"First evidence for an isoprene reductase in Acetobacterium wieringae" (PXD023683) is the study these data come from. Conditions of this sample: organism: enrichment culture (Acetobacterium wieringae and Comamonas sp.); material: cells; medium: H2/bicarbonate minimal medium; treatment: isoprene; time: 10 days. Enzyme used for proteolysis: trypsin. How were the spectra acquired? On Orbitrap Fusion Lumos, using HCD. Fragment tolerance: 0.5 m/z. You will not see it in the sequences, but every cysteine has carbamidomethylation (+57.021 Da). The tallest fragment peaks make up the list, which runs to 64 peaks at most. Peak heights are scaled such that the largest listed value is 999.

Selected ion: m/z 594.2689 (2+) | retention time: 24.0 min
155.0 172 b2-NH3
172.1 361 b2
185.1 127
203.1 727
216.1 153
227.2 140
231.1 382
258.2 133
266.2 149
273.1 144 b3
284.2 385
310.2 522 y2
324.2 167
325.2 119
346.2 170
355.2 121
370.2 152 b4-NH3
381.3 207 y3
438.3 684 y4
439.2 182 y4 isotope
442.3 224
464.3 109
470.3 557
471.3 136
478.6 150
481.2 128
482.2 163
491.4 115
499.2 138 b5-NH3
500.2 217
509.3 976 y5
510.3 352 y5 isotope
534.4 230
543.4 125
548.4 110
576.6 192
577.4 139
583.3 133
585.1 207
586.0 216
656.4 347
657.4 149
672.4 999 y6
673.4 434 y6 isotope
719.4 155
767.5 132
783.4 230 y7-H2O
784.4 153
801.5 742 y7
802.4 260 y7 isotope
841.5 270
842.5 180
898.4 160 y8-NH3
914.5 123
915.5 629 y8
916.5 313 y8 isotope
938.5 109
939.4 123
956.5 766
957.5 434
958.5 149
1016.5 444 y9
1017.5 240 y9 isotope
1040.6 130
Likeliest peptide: GNTNEYAGAYK
Certainty: confident, 99%
Mods: none
Molecular formula: C51H74N14O19
Intensity explained: 48%
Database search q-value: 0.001
Observed mass: 1186.523 Da
Stretches of unproven order: G1-N2, Y10-K11